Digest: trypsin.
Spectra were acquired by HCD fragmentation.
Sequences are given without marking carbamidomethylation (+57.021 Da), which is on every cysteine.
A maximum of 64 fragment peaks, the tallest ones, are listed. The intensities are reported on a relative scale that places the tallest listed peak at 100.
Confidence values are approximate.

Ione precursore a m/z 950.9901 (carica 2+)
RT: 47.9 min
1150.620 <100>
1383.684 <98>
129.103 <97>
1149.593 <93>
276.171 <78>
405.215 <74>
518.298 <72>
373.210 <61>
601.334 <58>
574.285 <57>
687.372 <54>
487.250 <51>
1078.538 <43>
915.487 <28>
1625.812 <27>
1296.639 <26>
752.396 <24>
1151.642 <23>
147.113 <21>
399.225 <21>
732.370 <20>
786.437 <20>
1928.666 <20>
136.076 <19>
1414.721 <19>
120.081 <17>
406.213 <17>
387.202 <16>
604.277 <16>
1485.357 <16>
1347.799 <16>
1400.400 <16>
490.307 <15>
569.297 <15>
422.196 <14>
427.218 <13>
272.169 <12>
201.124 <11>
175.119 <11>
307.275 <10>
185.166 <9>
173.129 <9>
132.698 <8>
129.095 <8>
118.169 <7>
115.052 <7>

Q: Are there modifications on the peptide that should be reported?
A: No.

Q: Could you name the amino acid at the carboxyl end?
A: Lysine, symbol K.

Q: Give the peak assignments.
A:
| m/z | ion |
|---|---|
| 147.113 | y1 +K |
| 373.210 | y3 +PE |
| 487.250 | y4 +N |
| 574.285 | y5 +S |
| 687.372 | y6 +L |
| 786.437 | y7 +V |
| 915.487 | y8 +E |
| 1078.538 | y9 +Y |
| 1149.593 | y10 +A |
| 1296.639 | y11 +F |
| 1383.684 | y12 +S |
| 276.171 | b2 +FK |
| 405.215 | b3 +E |
| 518.298 | b4 +I |
| 752.396 | b6 +SF |
| 1414.721 | b12 |
| 1625.812 | b14 +NP |
| 129.103 | y1-18 |
| 387.202 | b3-18 |
| 490.307 | a4 |
| 173.129 | int(IS-28) |
| 201.124 | int(IS) |
| 120.081 | immonium F |
| 136.076 | immonium Y |

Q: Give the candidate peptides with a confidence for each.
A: FKEISFAYEVLSNPEK [99%]

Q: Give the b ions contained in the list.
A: b2, b3, b4, b6, b12 and b14.

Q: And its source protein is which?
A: DnaJ homolog subfamily A member 2 (DNAJA2, O60884), residues 47 to 62.

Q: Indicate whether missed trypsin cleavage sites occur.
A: Count: 1. Location: after K2.